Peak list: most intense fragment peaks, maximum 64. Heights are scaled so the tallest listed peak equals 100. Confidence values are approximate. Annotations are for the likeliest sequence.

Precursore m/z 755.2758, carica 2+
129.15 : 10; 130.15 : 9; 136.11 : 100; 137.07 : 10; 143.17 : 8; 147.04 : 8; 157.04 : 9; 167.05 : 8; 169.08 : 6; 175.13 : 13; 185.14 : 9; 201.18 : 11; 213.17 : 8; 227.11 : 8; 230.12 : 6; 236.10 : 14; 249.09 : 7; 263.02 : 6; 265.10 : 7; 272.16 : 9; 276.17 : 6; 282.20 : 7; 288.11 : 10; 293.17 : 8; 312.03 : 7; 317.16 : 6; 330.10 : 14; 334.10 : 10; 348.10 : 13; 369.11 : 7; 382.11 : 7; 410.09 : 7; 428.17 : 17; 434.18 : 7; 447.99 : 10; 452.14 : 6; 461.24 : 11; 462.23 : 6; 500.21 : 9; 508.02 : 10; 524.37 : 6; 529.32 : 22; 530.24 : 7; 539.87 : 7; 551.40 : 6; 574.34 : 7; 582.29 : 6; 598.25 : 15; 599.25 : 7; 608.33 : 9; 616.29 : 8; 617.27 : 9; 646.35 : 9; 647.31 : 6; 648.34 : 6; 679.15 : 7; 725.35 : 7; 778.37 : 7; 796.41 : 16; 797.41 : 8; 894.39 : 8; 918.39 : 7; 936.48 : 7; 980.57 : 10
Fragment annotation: y1-H2O (157.04); b2-H3PO4 (167.05); y1 (175.13); b2 (265.10); y2 (288.11); b3-H3PO4 (334.10); y8^2+ (447.99); y5 (529.32); y5 13C (530.24); y11-H3PO4^2+ (574.34); y6-H3PO4 or b5-H2O (598.25); b5 (616.29); y8-H3PO4 (796.41); y8 (894.39); y10-H3PO4 (980.57)
ID: S[+79.9663]PS[+79.9663]PSPTS[+79.9663]PGSLR (80%); S[+79.9663]PS[+79.9663]PSPT[+79.9663]SPGSLR (10%)
Protein: Serine/threonine-protein kinase DCLK1 (Dclk1, Q9JLM8)
Position in protein: 330-342

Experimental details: Species: Mus musculus. The spectra were recorded on Orbitrap Fusion Lumos. Fragment m/z values are accurate only to about 0.5.